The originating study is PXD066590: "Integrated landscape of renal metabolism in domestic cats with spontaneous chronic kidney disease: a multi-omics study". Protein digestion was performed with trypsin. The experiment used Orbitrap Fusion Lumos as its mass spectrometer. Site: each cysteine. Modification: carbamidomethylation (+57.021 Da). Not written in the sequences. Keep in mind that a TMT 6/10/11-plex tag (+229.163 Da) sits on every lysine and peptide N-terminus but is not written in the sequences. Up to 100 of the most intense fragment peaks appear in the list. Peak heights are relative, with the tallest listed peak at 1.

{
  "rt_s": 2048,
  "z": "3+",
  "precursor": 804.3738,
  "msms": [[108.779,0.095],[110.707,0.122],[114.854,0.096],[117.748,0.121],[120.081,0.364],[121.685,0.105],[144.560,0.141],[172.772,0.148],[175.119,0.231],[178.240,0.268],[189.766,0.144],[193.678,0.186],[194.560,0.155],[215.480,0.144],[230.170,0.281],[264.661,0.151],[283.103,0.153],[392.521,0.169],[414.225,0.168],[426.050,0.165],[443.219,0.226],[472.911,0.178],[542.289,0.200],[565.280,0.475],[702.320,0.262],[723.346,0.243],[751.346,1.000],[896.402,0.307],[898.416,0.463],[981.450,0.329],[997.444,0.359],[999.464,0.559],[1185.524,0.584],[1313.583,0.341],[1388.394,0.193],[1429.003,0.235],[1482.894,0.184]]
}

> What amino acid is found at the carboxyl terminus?
It is arginine (R).

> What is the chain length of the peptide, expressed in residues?
Residue count: 19.

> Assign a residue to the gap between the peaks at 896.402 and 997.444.
That is a gap of 101.042, so it matches threonine (T) (residue mass 101.048).

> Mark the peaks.
175.119 y1, 443.219 y3, 542.289 y4, 702.320 y5, 896.402 y7, 997.444 y8, 1185.524 y10, 1313.583 y11, 565.280 b3, 751.346 b5, 898.416 b6, 999.464 b7, 120.081 imm(F), 230.170 whole tag

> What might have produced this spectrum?
YGDGEFTVQSTTGHCVHMR
Match probability: 99%

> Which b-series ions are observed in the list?
b3, b5, b6 and b7.

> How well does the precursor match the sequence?
Since the calculated m/z is 804.3738, the error works out to -0.1 ppm.

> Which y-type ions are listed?
y1, y3, y4, y5, y7, y8, y10 and y11.